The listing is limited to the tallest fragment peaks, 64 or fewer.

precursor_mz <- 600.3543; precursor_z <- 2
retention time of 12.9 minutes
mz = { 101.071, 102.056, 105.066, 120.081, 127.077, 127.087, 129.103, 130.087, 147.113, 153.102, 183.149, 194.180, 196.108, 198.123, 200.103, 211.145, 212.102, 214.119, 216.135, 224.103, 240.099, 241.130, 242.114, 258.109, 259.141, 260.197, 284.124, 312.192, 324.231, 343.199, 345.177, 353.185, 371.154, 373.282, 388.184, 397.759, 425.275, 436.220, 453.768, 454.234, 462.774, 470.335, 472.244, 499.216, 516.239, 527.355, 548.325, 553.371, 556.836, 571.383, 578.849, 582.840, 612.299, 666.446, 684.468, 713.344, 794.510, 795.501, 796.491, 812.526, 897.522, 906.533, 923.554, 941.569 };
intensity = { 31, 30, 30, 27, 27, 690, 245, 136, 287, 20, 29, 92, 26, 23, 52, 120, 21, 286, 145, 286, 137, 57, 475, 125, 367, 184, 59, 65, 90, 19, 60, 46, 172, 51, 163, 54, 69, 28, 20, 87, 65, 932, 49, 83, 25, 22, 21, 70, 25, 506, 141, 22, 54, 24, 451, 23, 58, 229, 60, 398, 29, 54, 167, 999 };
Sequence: [+43.0058]-SKEQLTPLIK
Certainty: 0.65
Other possibilities: SK[+43.0058]EQLTPLIK (0.35)
The peaks do not settle the modification site.
Protein: Apolipoprotein A-II (APOA2, P02652)
Peak annotations for the first candidate:
101.071 Imm-Q
102.056 Imm-E
129.103 y1-H2O
130.087 y1-NH3
147.113 y1
183.149 int(PL-CO)
211.145 int(PL)
240.099 int(EQ-H2O)
241.130 b2-H2O
242.114 b2-NH3
258.109 int(EQ)
259.141 b2
260.197 y2
312.192 int(LTP)
324.231 int(PLI)
343.199 int(QLT)
371.154 b3-NH3
373.282 y3
388.184 b3
397.759 y7-H2O++
425.275 int(LTPL)
462.774 y8-NH3++
470.335 y4
472.244 int(EQLT)
499.216 b4-NH3
516.239 b4
553.371 y5-H2O
571.383 y5
612.299 b5-NH3
684.468 y6
713.344 b6-NH3
794.510 y7-H2O
795.501 y7-NH3
812.526 y7
923.554 y8-H2O
941.569 y8

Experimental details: Species: Homo sapiens. Peptides were generated by digestion with trypsin. Peptides were fragmented with HCD.